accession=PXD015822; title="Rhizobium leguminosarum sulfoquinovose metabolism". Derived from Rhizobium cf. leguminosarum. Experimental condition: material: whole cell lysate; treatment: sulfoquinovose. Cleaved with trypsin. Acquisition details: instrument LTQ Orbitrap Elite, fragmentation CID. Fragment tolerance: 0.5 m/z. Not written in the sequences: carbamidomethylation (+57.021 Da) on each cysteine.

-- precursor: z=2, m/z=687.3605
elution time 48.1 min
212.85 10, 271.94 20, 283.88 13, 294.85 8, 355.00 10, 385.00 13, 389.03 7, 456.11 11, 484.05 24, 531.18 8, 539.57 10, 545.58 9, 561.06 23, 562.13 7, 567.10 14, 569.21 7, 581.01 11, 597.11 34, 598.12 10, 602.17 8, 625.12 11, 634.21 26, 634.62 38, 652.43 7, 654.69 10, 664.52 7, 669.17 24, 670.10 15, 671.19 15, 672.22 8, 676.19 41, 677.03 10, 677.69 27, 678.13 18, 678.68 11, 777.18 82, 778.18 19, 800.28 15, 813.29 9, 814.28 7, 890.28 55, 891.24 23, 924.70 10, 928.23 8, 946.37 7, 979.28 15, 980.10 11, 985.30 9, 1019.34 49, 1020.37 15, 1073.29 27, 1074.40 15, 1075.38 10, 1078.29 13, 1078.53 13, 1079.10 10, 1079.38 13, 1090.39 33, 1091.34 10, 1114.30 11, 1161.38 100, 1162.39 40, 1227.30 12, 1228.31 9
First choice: IVAAEITDN(deam)GEIK
Confidence: secure
Mods: deamidation on N9; Monoisotopic mass: 1372.7086 Da; Error: -1.5 ppm; Explained intensity: 62%; Backbone bonds with an ion: 10 of 12; Measured neutral mass: 1372.706 Da; Stretches of unproven order: I1-V2, I12-K13
What each peak is: 1161.38 is y11, 777.18 is y7, 890.28 is y8, 1019.34 is y9, 676.19 is y6, 1162.39 is y11 M+1, 597.11 is b6, 1090.39 is y10, 1073.29 is y10-NH3, 484.05 is b5, 891.24 is y8 M+1, 561.06 is y5, 778.18 is y7 M+1, 678.13 is precursor-H2O++, 1074.40 is y10-NH3 M+1, 1020.37 is y9 M+1, 1114.30 is b11, 456.11 is a5, 355.00 is b4, 598.12 is b6 M+1, 212.85 is b2, 1091.34 is y10 M+1, 677.03 is y6 M+1, 985.30 is b10, 545.58 is y10++, 813.29 is b8, 928.23 is b9, 389.03 is y3, 562.13 is y5 M+1, 569.21 is a6